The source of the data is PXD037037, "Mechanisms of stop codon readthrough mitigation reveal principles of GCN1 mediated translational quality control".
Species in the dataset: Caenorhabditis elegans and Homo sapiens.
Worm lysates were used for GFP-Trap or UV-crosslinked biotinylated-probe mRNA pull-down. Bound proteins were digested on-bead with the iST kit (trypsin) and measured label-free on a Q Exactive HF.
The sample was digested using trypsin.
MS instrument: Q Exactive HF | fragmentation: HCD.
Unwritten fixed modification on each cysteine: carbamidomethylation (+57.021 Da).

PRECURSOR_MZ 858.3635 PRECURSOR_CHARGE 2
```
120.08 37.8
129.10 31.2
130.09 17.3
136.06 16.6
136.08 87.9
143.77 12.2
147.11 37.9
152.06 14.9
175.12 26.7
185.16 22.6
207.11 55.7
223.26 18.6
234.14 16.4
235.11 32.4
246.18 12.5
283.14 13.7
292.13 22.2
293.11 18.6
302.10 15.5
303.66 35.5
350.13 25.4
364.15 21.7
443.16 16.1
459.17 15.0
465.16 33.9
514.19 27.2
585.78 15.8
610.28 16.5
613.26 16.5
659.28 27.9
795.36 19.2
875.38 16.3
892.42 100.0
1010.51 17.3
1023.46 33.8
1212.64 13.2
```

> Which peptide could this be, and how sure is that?
YADDIDMPGQNFDSK
Estimated probability: 0.99

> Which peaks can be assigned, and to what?
120.08: imm(F)
129.10: y1-H2O
130.09: y1-NH3
136.08: imm(Y)
147.11: y1
207.11: a2
234.14: y2
235.11: b2
283.14: int. PGQ
302.10: int. ADD
350.13: b3
459.17: int. DDID
465.16: b4
610.28: y5
659.28: int. PGQNFD
795.36: y7
892.42: y8
1023.46: y9

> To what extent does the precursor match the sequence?
Theoretical m/z 858.3645; mass error -1.2 ppm.

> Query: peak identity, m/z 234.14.
The peak at m/z 234.14 belongs to y2, i.e. the last 2 residues (SK), charge 1+.